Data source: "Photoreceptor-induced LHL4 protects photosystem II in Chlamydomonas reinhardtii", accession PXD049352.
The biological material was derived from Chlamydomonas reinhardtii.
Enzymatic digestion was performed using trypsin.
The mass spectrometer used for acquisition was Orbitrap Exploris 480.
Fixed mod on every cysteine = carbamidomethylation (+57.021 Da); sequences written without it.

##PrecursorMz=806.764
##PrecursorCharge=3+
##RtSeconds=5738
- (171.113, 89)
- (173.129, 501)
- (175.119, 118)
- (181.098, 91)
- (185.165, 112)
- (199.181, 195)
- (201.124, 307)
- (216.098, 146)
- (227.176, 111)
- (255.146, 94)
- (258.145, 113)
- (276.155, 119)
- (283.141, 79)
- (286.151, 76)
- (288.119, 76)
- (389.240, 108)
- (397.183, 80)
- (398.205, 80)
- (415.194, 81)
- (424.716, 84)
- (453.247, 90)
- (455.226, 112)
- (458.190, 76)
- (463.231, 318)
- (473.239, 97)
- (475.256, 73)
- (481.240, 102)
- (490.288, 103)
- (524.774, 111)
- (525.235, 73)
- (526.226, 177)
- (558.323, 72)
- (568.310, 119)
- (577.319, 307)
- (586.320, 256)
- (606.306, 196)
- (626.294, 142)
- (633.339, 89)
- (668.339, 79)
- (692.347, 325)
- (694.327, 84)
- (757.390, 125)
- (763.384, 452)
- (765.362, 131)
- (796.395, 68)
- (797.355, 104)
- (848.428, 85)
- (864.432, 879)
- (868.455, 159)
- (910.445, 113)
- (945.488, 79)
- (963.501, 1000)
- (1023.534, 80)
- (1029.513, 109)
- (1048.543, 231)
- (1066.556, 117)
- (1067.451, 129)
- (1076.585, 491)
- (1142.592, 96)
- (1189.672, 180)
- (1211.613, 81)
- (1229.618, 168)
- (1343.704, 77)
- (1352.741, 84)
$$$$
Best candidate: SLSQGLKGD[Dehydrated]PTYLIVTADSTIEK
Confidence: moderate
Other possibilities: SLSQGLKGDPT[Dehydrated]YLIVTADSTIEK, very low
Assigned peaks, taking the likeliest candidate:
171.113: int GL
173.129: a2
199.181: int LI-28
201.124: b2
216.098: int SQ
227.176: int LI
258.145: y2-18
276.155: y2
283.141: int KGD[Dehydrated]
288.119: int TAD
389.240: y3
398.205: b4-18
455.226: b5-18
473.239: b5
475.256: int PTYL
490.288: y4
524.774: b11-18^2
558.323: a6
568.310: b6-18
577.319: y5
586.320: b6
606.306: b12-18^2
692.347: y6
763.384: y7
864.432: y8
868.455: b9
945.488: y9-18
963.501: y9
1048.543: b11-18
1066.556: b11
1076.585: y10
1189.672: y11
1211.613: b12-18
1229.618: b12
1352.741: y12